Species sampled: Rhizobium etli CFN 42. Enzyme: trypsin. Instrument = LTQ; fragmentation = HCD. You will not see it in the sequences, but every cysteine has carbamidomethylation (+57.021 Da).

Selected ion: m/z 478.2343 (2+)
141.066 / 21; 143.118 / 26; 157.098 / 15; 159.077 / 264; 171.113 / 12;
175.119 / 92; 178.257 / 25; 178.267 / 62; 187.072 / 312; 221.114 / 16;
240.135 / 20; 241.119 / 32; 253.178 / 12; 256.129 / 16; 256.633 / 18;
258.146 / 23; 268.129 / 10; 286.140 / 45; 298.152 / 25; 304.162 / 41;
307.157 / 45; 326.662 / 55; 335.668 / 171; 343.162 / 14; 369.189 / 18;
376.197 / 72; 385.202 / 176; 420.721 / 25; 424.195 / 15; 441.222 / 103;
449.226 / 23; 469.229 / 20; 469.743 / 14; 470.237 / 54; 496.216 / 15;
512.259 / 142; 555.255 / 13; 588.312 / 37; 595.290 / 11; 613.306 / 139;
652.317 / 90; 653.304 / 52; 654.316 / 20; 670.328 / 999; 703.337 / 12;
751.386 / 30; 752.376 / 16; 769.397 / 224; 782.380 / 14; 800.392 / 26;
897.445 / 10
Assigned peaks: AV-CO internal (143.12), VG internal (157.10), a2 (159.08), AV internal (171.11), y1 (175.12), b2 (187.07), y4++ (256.63), a3 (258.15), b3-H2O (268.13), b3 (286.14), y5-H2O++ (298.15), y2 (304.16), y5++ (307.16), y6++ (335.67), b4 (343.16), y7-H2O++ (376.20), y7++ (385.20), y8++ (420.72), y3-NH3 (424.20), y3 (441.22), precursor-H2O++ (469.23), y4 (512.26), y5-H2O (595.29), y5 (613.31), y6-NH3 (653.30), y6 (670.33), y7-H2O (751.39), y7-NH3 (752.38), y7 (769.40)
Candidate peptides:
1. DAVGTAHER (confidence 99%)
Modified residues: none
Calculated mass: 954.4519 Da
Mass error: +2.2 ppm
Explained intensity: 84%
Bonds covered: 8 of 8
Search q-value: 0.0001
Protein: Hypothetical conserved protein (RHE_CH02340, Q2K7R6)
Protein's organism: Rhizobium etli
Observed mass: 954.454 Da
Order not shown by the fragments: none
Probable co-eluting peptide: RPDGEVQR (2+), giving b3 (369.19), b5 (555.26), y5 (588.31), y6 (703.34), b7 (782.38), y7 (800.39)